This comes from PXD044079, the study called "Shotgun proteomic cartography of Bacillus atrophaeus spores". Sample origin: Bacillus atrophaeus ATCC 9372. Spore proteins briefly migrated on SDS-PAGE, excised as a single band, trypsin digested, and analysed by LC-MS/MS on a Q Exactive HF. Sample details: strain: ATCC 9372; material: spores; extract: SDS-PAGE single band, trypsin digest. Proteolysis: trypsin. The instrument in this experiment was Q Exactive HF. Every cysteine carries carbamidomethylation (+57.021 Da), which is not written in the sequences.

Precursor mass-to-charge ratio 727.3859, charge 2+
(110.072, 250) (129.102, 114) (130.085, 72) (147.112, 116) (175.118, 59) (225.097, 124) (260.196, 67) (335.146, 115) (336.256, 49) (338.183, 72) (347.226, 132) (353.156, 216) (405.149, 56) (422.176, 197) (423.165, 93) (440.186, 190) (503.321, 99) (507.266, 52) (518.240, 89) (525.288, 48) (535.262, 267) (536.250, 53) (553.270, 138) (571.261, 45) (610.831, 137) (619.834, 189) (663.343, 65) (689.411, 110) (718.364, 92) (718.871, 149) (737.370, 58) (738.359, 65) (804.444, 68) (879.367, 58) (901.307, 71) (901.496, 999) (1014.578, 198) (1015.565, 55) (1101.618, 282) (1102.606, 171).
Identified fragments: 147.112 y1, 260.196 y2, 347.226 y3, 503.321 y5, 689.411 y7, 804.444 y8, 901.496 y9, 1014.578 y10, 1101.618 y11, 619.834 y12++, 353.156 b3, 440.186 b4, 553.270 b5, 129.102 y1-H2O, 130.085 y1-NH3, 610.831 y12-H2O++, 335.146 b3-H2O, 422.176 b4-H2O, 423.165 b4-NH3, 535.262 b5-H2O, 536.250 b5-NH3, 718.871 parent-NH3++, 225.097 internal-HS, 338.183 internal-HSI, 110.072 imm(H)
What it could be:
1) TNHSIPDSVGVSLK | 0.99
Calculated monoisotopic mass: 1452.7573 Da
Mass error: -0.0 ppm
Backbone bonds with an ion: 10 of 13
Protein: Ribonuclease J (rnj, A0ABN3ZBL5)
Protein's organism: Bacillus atrophaeus
Precursor neutral mass: 1452.757 Da